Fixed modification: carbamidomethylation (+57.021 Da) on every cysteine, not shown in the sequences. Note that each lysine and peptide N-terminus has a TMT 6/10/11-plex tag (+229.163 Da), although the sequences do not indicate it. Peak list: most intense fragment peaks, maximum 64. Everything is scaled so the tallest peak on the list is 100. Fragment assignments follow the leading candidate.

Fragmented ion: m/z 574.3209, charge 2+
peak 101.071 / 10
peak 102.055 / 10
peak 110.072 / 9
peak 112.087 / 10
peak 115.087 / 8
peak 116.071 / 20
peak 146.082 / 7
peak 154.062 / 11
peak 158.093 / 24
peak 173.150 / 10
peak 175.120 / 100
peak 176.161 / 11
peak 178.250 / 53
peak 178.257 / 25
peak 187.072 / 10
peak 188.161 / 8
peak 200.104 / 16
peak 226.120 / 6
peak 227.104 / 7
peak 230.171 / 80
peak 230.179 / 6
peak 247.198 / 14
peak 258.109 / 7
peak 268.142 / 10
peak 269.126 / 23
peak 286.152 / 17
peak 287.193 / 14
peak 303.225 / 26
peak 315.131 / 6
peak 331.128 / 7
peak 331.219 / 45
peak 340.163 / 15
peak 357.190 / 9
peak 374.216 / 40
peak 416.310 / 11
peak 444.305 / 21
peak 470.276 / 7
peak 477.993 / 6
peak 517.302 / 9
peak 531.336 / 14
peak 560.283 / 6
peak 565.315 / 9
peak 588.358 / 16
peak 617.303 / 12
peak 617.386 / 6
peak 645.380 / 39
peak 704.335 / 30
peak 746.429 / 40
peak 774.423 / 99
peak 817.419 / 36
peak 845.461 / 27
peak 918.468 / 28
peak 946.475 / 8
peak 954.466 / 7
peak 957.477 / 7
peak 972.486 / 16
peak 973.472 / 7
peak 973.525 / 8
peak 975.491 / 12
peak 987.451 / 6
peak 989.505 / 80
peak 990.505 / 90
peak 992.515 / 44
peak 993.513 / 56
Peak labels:
101.071 → imm(Q)
102.055 → imm(E)
112.087 → imm(R-NH3)
158.093 → y1-NH3
175.120 → y1
187.072 → int GE
200.104 → int AQ
230.171 → cleaved tag
258.109 → int GEA
286.152 → y2-NH3
303.225 → a1
315.131 → int GGEA
331.128 → int SGGE
331.219 → b1
357.190 → y3-NH3
374.216 → y3
416.310 → a2
444.305 → b2
531.336 → b3
560.283 → y5
565.315 → precursor-H2O++
588.358 → b4
617.303 → y6
617.386 → a5
645.380 → b5
704.335 → y7
746.429 → a6
774.423 → b6
817.419 → y8
845.461 → b7
973.525 → b8
Suggested sequence: TLSGGEAQR
Certainty: 99%
Modifications: only the fixed ones | Chemical formula: C44[13C]4H83N14[15N]O17 | Theoretical neutral mass: 1146.6196 Da | Share of listed intensity explained: 55% | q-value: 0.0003

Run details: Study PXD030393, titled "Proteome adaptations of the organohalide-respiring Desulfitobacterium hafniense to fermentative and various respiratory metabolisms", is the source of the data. The sample was sourced from Desulfitobacterium hafniense DCB-2. Sample details: strain: DCB-2; material: cells; extract: OFF-Gel peptide fraction; fraction: 07. The protein sample was treated with trypsin for digestion. Run on Orbitrap Fusion Lumos, fragmented with HCD.